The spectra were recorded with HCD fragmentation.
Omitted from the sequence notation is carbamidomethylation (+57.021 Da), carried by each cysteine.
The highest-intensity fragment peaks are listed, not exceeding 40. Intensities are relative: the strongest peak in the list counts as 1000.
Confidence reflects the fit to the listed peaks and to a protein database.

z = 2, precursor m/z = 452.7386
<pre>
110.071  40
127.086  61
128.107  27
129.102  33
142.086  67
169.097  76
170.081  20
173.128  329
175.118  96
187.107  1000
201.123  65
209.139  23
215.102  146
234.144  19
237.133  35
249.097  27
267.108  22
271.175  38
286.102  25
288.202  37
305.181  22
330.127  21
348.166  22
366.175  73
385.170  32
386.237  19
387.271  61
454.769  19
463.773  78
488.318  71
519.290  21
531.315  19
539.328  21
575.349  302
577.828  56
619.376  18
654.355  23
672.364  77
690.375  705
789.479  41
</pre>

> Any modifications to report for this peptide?
No, none.

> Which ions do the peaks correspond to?
175.118  y_1 +R
288.202  y_2 +I
387.271  y_3 +V
488.318  y_4 +T
575.349  y_5 +S
690.375  y_6 +D
215.102  b_2 +DV
330.127  b_3 +D
271.175  y_2-NH3
672.364  y_6-H2O
187.107  a_2
173.128  TV-CO internal
201.123  TV internal

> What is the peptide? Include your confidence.
DVDSTVIR, probability 99%

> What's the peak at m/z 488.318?
Ion y_4 is the peak at m/z 488.318: the last 4 residues (TVIR), charge 1+.

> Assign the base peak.
m/z 187.107 is a_2: the first 2 residues (DV), charge 1+, minus CO.